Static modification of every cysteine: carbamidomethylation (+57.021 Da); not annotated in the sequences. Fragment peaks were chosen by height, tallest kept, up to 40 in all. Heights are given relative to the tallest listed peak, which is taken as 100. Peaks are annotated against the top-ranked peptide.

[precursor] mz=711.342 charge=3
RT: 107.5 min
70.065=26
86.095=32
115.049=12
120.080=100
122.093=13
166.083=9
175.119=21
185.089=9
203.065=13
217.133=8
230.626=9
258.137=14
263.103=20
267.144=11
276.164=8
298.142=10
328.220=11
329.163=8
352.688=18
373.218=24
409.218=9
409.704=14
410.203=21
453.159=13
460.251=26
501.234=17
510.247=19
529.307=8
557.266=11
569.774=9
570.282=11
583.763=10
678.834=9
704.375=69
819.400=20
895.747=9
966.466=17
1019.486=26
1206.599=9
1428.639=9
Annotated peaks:
175.119: y1 +R
276.164: y2 +T
373.218: y3 +P
460.251: y4 +S
230.626: y4^2+
704.375: y6 +PF
352.688: y6^2+
819.400: y7 +D
410.203: y7^2+
966.466: y8 +F
557.266: b5
409.218: b7^2+ +FL
1019.486: b9 +SD
510.247: b9^2+
1428.639: b12 +FFD
501.234: b9-18^2+
203.065: SD internal
263.103: DF internal
70.065: immonium P
86.095: immonium L/I
120.080: immonium F
Peptide candidates:
1. LGRDDFLSDFFDPFSPTR [99%]
Modified residues: none | Molecular formula: C98H138N24O30 | Explained intensity: 72% | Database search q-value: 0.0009 | Observed mass: 2131.004 Da

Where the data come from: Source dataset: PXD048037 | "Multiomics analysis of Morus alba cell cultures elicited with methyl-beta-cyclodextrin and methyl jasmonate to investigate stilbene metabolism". The sample is from Morus alba. The sample: material: suspension culture cells; extract: total protein, phenol extraction, tryptic digest. Enzyme: trypsin. Instrument = 6550 iFunnel Q-TOF LC/MS; fragmentation = CID.